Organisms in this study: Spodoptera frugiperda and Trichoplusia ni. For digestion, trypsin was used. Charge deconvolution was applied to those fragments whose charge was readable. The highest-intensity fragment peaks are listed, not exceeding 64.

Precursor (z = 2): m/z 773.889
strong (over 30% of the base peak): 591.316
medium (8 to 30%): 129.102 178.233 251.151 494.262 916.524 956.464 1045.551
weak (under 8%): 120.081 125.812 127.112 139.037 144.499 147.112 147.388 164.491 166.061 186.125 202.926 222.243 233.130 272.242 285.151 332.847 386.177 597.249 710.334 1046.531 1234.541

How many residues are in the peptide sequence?
13 residues long.

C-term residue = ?
Lysine, symbol K.

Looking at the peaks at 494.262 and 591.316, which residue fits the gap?
Gap: 97.054 | Match: proline (P) | Residue mass: 97.053

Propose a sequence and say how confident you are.
IHDC[Carbamidomethyl]AIFVPPYSK [99%]

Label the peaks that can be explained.
y1 +K 147.11
y4 +PYS 494.26
y5 +P 591.32
b2 +IH 251.15
b5 +DC[Carbamidomethyl]A 597.25
b6 +I 710.33
b8 +FV 956.46
y1-H2O 129.10
imm F 120.08